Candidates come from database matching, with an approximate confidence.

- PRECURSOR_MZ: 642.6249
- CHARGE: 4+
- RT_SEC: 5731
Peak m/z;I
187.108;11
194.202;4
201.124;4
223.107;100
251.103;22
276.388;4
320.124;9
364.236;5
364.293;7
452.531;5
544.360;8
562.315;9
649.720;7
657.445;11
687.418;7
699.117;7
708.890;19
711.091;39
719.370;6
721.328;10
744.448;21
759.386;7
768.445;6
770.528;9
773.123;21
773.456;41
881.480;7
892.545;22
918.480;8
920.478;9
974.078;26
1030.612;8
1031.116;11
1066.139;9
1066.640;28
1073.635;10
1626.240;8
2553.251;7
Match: SYSVALYLVRQLTSSELLQRLK (confidence 90%)
Modifications: none
Elemental formula: C116H195N31O34
Theoretical neutral mass: 2566.4483 Da
Precursor mass error: +8.6 ppm
Matched intensity: 67%
Cleavages seen: 9 of 21
Source protein: E3 SUMO-protein ligase PIAS4 (PIAS4, Q8N2W9)
Species: Homo sapiens
Order not shown by the fragments: S1-Y2, S3-V4, L8-T13, S14-E16, Q19-K22
Peak labels: y4 at 544.360, y5 at 657.445, y6 at 770.528, y9 at 1073.635, y15++ at 892.545, y16++ at 974.078, y16+++ at 649.720, y17++ at 1030.612, y17+++ at 687.418, y18++ at 1066.139, y18+++ at 711.091, y20+++ at 773.123, b2 at 251.103, b3-H2O at 320.124, a2 at 223.107, int. SV at 187.108, y20+++ isotope at 773.456, y17++ isotope at 1031.116

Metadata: The material is from Homo sapiens. Experimental condition: strain: U2OS; treatment: untreated; time: 0 h; extract: His10-SUMO-2 conjugate purification (denaturing). The digest was prepared with trypsin. The technique used to fragment the peptides was HCD.